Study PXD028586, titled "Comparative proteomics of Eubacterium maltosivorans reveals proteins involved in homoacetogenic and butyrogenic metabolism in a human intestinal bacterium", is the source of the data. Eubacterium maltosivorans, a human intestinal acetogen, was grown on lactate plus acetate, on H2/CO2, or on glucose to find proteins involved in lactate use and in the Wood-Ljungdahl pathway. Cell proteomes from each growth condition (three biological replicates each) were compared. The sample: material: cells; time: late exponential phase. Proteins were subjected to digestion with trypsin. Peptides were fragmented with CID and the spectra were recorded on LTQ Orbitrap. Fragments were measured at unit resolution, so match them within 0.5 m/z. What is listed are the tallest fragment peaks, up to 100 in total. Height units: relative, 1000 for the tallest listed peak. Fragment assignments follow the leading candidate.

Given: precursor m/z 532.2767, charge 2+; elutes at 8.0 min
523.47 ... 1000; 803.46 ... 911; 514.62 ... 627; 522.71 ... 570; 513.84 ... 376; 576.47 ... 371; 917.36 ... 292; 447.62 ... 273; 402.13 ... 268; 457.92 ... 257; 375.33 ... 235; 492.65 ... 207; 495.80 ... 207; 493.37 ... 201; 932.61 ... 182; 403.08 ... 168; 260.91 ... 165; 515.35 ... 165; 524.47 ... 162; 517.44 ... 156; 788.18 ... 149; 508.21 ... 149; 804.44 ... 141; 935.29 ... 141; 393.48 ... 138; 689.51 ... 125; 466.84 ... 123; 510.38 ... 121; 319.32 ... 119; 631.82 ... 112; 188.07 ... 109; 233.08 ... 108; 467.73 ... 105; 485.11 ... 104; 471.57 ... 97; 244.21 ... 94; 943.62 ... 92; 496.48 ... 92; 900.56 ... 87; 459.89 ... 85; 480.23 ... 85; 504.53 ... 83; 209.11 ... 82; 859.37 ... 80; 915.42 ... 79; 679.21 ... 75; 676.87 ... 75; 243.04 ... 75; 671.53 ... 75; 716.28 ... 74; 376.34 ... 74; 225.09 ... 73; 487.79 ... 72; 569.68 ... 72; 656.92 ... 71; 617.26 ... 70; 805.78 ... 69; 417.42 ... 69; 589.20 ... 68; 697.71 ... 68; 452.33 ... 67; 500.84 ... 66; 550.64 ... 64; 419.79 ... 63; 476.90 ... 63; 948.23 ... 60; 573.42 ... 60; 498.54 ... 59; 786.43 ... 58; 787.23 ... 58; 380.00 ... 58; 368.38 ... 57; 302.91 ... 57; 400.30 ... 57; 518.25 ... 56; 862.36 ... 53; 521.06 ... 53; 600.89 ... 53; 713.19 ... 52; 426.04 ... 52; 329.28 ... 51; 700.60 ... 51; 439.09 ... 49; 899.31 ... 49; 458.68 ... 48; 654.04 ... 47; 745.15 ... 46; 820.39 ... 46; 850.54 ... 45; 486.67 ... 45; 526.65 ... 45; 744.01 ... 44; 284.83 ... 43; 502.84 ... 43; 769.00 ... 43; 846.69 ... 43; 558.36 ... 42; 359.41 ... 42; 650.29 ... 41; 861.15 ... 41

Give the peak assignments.
a2 = 233.08, y3 = 319.32, b3 = 375.33, b3 13C = 376.34, y4 = 447.62, y8^2+ = 466.84, parent-H2O^2+ = 523.47, y5-H2O = 558.36, y5 = 576.47, b5 = 617.26, y6-H2O = 671.53, y6 = 689.51, y7 = 803.46, y7 13C = 804.44, b8-NH3 = 900.56, b8 = 917.36, y8 = 932.61

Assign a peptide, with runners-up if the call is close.
MENLEKTAK, probability 0.99

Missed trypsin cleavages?
1, on the C-terminal side of K6.

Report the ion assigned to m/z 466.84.
What appears at m/z 466.84 is y8^2+, namely the last 8 residues (ENLEKTAK), charge 2+.

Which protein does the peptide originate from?
Transketolase (CPZ25_010845, A0A4P9C8J2), residues 1 to 9.